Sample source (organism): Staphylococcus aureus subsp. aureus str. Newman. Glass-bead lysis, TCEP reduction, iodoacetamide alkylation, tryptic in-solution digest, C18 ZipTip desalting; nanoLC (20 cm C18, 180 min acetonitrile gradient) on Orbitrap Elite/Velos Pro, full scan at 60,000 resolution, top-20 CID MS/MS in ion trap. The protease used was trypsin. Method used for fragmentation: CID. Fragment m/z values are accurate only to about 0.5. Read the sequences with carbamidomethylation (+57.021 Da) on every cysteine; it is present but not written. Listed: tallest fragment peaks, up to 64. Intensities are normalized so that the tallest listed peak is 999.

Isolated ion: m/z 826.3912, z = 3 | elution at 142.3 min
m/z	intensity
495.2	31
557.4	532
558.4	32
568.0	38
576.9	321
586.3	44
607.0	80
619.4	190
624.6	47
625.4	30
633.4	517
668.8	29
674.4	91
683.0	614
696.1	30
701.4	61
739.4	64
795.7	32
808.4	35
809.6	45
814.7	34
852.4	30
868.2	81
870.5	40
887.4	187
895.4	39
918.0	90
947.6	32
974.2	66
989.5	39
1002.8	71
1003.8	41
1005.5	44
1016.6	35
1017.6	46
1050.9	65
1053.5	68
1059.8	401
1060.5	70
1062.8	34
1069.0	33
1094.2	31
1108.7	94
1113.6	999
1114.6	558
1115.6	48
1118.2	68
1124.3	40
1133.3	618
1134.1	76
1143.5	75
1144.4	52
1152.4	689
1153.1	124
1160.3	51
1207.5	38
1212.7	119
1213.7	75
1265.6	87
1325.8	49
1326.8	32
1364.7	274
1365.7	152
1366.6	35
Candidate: [Delta:H(2)C(2)]-WFNTNYHYIVPEWDNVEPK (confidence 85%)
Calculated monoisotopic mass: 2476.1488 Da
Mass error: +1.2 ppm
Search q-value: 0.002
Protein match: 5-methyltetrahydropteroyltriglutamate--homocysteine methyltransferase (metE, A6QE38)
Species: Staphylococcus aureus
Residues the ladder does not order: N3-Y6, N15-K19
Annotated peaks:
b(7)++ 495.2
y(9)++ 557.4
b(8)++ 576.9
y(5)+ 586.3
y(10)++ 607.0
b(9)++ 633.4
b(10)++ 683.0
y(6)+ 701.4
b(6)+ 852.4
y(7)+ 887.4
b(7)+ 989.5
y(8)+ 1016.6
y(17)++ 1059.8
b(17)-H2O++ 1108.7
y(9)+ 1113.6
y(9)+ 13C 1114.6
y(18)++ 1133.3
b(8)+ 1152.4
y(10)+ 1212.7
y(10)+ 13C 1213.7
b(9)+ 1265.6
y(11)+ 1325.8
y(11)+ 13C 1326.8
b(10)+ 1364.7
b(10)+ 13C 1365.7